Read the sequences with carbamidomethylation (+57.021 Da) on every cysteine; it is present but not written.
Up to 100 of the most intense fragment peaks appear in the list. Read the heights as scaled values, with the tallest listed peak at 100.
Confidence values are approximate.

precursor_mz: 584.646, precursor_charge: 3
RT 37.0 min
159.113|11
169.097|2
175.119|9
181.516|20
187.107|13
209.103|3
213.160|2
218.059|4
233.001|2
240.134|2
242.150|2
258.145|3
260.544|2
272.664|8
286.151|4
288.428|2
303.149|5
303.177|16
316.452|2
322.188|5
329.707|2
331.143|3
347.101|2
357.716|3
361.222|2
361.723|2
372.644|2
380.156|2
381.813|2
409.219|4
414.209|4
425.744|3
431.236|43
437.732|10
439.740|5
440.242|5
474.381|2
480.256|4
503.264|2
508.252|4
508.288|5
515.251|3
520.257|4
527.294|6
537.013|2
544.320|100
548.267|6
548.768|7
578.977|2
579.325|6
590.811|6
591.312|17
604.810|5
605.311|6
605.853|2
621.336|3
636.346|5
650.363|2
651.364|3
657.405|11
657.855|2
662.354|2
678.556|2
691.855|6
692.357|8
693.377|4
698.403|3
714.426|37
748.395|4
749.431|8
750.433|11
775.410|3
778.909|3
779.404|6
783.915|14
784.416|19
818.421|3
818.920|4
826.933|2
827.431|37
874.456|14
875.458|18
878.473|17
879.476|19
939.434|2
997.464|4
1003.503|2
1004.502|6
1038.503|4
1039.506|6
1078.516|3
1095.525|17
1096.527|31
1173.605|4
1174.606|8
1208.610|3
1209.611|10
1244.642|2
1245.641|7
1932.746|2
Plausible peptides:
1) VSAIHAGLECGILQQR, probability 99%
Modified residues: only the fixed ones
Theoretical neutral mass: 1750.9148 Da
Bonds covered: 14 of 15
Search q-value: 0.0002
From protein: Peptidase M20 dimerisation domain-containing protein (CHLRE_13g607000v5, A0A2K3D1J2)
Organism: Chlamydomonas reinhardtii
Precursor neutral mass: 1750.916 Da
Matched peaks:
* 175.119 = y1
* 303.177 = y2
* 431.236 = y3
* 544.320 = y4
* 272.664 = y4^2+
* 657.405 = y5
* 714.426 = y6
* 357.716 = y6^2+
* 874.456 = y7
* 437.732 = y7^2+
* 1003.503 = y8
* 1173.605 = y10
* 1244.642 = y11
* 826.933 = y15^2+
* 187.107 = b2
* 258.145 = b3
* 508.288 = b5
* 579.325 = b6
* 636.346 = b7
* 749.431 = b8
* 878.473 = b9
* 439.740 = b9^2+
* 1038.503 = b10
* 1095.525 = b11
* 548.267 = b11^2+
* 1208.610 = b12
* 604.810 = b12^2+
* 286.151 = y2-NH3
* 414.209 = y3-NH3
* 527.294 = y4-NH3
* 818.421 = y15-NH3^2+
* 169.097 = b2-H2O
* 240.134 = b3-H2O
* 159.113 = a2
* 209.103 = internal HA
* 218.059 = internal CG
* 242.150 = internal LQ
* 322.188 = internal AIH
* 331.143 = internal CGI
* 347.101 = internal ECG
* 409.219 = internal SAIH
* 440.242 = b9^2+ isotope
* 548.768 = b11^2+ isotope
* 605.311 = b12^2+ isotope
* 818.920 = y15-NH3^2+ isotope

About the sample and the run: The sample comes from Chlamydomonas reinhardtii. Sample conditions: strain: CC-4422 (dhc1b-3, mt+); genotype: dhc1b-3 temperature-sensitive dynein-2 heavy chain mutant; material: cilia; treatment: 34 °C for 10 hours, in situ DSSO cross-linking; medium: Tris-acetate-phosphate (TAP); extract: DSSO cross-linked peptides, size exclusion chromatography fraction; fraction: SEC C4. enzyme=trypsin. Note that the instrument was Orbitrap Eclipse.